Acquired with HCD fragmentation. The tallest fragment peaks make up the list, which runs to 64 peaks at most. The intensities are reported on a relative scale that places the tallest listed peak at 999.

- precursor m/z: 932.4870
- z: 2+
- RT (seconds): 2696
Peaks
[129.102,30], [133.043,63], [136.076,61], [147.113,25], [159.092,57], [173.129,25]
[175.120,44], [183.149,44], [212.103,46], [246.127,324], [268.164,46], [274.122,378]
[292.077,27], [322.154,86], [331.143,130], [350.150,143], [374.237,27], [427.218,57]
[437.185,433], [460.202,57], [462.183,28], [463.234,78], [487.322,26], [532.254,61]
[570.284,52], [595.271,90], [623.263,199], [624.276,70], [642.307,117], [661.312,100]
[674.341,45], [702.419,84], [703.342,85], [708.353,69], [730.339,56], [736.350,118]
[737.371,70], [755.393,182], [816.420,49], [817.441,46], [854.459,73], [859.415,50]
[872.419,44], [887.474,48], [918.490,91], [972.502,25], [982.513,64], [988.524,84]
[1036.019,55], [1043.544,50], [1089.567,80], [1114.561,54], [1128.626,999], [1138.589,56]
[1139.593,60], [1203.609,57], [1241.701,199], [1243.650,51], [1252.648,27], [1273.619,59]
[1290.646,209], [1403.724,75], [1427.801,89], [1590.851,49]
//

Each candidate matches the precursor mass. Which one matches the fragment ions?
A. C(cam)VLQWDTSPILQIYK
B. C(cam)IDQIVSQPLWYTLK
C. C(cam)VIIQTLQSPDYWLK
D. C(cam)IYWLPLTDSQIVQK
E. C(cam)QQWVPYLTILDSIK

Choose D, C(cam)IYWLPLTDSQIVQK. Matched b and y fragment ions: 1 for A, 3 for B, 2 for C, 14 for D and 1 for E.

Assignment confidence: 0.99
Fragment annotation: 1128.626 (y10), 437.185 (b3), 274.122 (b2), 246.127 (a2), 1241.701 (y11), 623.263 (b4), 350.150 (int(YW)), 736.350 (b5), 642.307 (int(PLTDSQ)), 918.490 (y8), 595.271 (a4), 1427.801 (y12), 322.154 (int(YW-28)), 702.419 (y6), 463.234 (int(IYW)), 708.353 (a5), 133.043 (a1), 136.076 (imm(Y)), 159.092 (imm(W)), 427.218 (int(PLTD)), 1590.851 (y13), 817.441 (y7), 129.102 (y1-18), 374.237 (y3), 487.322 (y4), 147.113 (y1)